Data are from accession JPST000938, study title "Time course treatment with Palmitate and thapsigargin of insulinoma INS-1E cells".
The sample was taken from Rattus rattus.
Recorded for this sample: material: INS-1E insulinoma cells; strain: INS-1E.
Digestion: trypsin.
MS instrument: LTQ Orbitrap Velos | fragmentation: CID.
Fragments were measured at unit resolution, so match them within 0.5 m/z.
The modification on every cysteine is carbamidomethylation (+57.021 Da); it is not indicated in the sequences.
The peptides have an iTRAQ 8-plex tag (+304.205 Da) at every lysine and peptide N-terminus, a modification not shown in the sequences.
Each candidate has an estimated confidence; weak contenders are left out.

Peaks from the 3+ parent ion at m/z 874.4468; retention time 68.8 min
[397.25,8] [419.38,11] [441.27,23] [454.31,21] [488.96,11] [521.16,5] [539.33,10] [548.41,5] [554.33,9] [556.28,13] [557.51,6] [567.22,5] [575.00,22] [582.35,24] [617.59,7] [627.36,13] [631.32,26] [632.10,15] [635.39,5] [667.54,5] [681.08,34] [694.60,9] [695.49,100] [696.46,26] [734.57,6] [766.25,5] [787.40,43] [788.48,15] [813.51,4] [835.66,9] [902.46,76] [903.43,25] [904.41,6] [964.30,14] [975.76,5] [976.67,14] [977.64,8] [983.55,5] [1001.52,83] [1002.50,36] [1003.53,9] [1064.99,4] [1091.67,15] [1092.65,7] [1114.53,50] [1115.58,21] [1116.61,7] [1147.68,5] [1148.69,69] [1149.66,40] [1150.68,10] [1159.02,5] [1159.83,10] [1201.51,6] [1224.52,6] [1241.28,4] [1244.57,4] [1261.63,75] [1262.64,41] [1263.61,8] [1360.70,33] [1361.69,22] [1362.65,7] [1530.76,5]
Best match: NYLPAIN[Deamidated]GIVFLVDCADHER
ID confidence: 95%
Lower-ranked matches: -
Elemental formula: C110[13C]7H181N30[15N]O35S
Cleavages seen: 16 of 19
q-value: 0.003
Residues the ladder does not order: P4-I6, E19-R20
Labelled peaks: 441.27 (y3); 556.28 (y4); 627.36 (y5); 787.40 (y6); 902.46 (y7); 1001.52 (y8); 1114.53 (y9); 1261.63 (y10); 631.32 (y10++); 1360.70 (y11); 454.31 (y11+++); 1530.76 (y13); 964.30 (y17++); 419.38 (b1); 582.35 (b2); 695.49 (b3); 976.67 (b6); 488.96 (b6++); 1091.67 (b7); 1148.69 (b8); 575.00 (b8++); 1159.83 (b18++); 539.33 (y4-NH3); 983.55 (y8-H2O); 1244.57 (y10-NH3); 554.33 (a2); 667.54 (a3); 835.66 (a5); 681.08 (y11++ or b10++); 696.46 (b3 isotope); 788.48 (y6 isotope); 903.43 (y7 isotope); 977.64 (b6 isotope); 1002.50 (y8 isotope); 1092.65 (b7 isotope); 1115.58 (y9 isotope); 1149.66 (b8 isotope); 1262.64 (y10 isotope); 1361.69 (y11 isotope)